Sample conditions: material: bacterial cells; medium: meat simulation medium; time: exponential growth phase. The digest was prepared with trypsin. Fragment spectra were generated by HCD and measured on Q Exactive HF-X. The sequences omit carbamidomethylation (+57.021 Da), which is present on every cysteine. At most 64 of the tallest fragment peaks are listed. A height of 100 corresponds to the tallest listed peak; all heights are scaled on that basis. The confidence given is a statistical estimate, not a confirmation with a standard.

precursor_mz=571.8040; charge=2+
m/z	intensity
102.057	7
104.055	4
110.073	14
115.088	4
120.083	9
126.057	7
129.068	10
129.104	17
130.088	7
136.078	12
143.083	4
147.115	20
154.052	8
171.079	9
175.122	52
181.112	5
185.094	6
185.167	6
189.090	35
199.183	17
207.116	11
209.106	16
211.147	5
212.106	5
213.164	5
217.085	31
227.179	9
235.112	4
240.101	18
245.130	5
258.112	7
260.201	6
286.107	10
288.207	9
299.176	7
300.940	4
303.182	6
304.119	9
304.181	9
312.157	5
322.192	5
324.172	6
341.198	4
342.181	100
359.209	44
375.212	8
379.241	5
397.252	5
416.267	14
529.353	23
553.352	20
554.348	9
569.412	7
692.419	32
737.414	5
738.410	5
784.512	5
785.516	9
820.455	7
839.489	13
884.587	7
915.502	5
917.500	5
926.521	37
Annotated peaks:
- imm. E, 102.057
- imm. F, 120.083
- imm. Y, 136.078
- y1, 175.122
- a2, 189.090
- b2, 217.085
- b3-H2O, 286.107
- y2, 303.182
- b3, 304.119
- y3, 416.267
- y4, 529.353
- y5, 692.419
- y6, 839.489
- y7, 926.521
Candidate: SESFYLLQR
Confidence: secure, 99%
PTMs: none; Chemical formula: C52H79N13O16; Precursor error: +14.6 ppm; Intensity explained: 36%; Backbone bonds with an ion: 7 of 8; Protein match: UvrABC system protein C (uvrC, A0A1D2JQY3); Organism: Brochothrix thermosphacta; Precursor neutral mass: 1141.593 Da